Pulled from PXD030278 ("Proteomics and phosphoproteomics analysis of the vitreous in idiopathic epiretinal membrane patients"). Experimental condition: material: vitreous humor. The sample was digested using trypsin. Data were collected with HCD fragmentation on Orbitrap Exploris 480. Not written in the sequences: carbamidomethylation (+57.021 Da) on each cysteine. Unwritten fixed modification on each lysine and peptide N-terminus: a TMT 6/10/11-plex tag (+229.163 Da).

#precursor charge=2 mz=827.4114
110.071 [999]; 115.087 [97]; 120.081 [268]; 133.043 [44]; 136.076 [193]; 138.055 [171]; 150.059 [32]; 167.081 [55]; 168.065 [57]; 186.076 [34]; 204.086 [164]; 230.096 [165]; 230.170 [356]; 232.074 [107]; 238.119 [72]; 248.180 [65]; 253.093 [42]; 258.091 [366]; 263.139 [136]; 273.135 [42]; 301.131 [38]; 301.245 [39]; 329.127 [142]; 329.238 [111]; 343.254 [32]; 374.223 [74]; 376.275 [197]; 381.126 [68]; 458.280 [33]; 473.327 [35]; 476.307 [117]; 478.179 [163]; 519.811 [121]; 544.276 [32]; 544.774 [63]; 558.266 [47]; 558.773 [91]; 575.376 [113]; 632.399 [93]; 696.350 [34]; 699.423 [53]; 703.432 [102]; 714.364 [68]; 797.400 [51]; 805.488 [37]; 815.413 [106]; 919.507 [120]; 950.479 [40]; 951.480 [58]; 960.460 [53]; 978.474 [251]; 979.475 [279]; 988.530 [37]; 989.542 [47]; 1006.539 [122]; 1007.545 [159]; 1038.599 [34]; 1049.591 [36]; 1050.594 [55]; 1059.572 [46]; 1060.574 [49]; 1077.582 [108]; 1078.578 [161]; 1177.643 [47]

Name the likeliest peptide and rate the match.
VFVGATDSAVPCAM
Conf.: 0.99
Alternative assignments: n/a

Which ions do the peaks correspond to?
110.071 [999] ?; 115.087 [97] ?; 120.081 [268] F immonium; 133.043 [44] C(cam) immonium; 136.076 [193] ?; 138.055 [171] ?; 150.059 [32] y1; 167.081 [55] ?; 168.065 [57] ?; 186.076 [34] ?; 204.086 [164] ?; 230.096 [165] ?; 230.170 [356] intact tag; 232.074 [107] ?; 238.119 [72] ?; 248.180 [65] ?; 253.093 [42] ?; 258.091 [366] ?; 263.139 [136] ?; 273.135 [42] ?; 301.131 [38] ?; 301.245 [39] a1; 329.127 [142] internal PCA; 329.238 [111] b1; 343.254 [32] ?; 374.223 [74] ?; 376.275 [197] ?; 381.126 [68] y3; 458.280 [33] ?; 473.327 [35] ?; 476.307 [117] b2; 478.179 [163] y4; 519.811 [121] ?; 544.276 [32] ?; 544.774 [63] ?; 558.266 [47] ?; 558.773 [91] ?; 575.376 [113] b3; 632.399 [93] b4; 696.350 [34] ?; 699.423 [53] ?; 703.432 [102] b5; 714.364 [68] ?; 797.400 [51] ?; 805.488 [37] ?; 815.413 [106] ?; 919.507 [120] b7; 950.479 [40] ?; 951.480 [58] ?; 960.460 [53] ?; 978.474 [251] ?; 979.475 [279] ?; 988.530 [37] b8-H2O; 989.542 [47] ?; 1006.539 [122] b8; 1007.545 [159] ?; 1038.599 [34] ?; 1049.591 [36] ?; 1050.594 [55] ?; 1059.572 [46] b9-H2O; 1060.574 [49] b9-H2O isotope; 1077.582 [108] b9; 1078.578 [161] ?; 1177.643 [47] ?

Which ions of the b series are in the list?
b1, b2, b3, b4, b5, b7, b8 and b9.